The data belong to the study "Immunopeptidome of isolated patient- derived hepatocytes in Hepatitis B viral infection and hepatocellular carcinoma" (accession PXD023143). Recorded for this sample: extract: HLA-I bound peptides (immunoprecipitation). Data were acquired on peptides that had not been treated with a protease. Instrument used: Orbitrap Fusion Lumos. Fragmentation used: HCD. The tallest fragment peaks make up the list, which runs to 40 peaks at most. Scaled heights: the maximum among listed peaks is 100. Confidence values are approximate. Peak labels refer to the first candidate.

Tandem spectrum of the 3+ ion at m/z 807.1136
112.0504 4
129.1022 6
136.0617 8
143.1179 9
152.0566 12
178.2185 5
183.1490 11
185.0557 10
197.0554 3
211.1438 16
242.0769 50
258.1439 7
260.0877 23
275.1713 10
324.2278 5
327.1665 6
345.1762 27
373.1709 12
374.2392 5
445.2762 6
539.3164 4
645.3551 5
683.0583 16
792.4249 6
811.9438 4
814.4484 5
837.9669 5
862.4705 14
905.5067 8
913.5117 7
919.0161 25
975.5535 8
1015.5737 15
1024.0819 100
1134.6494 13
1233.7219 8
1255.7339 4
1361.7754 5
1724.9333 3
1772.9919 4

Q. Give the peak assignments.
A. y18++ (1024.0819), b3-H2O (242.0769), a4 (345.1762), y16++ (919.0161), b3 (260.0877), internal-IP (211.1438), y15++ (862.4705), y10 (1134.6494), b4 (373.1709), internal-IP-CO (183.1490), b2-H2O (185.0557), y2 (275.1713), y11 (1233.7219), y17++ (975.5535), y8 (905.5067), y2-NH3 (258.1439), y4 (445.2762), y1-H2O (129.1022), y7 (792.4249), y12 (1361.7754), y6 (645.3551), b15++ (814.4484), internal-IPL (324.2278), y3 (374.2392), internal-PLLTN (539.3164), y14++ (811.9438)

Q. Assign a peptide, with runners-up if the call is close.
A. DSGIPLLTNFQVTKLFAEAVQK
Reliability: 99%
Lower-ranked matches: nothing close

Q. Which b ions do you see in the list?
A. b3, b4 and b15.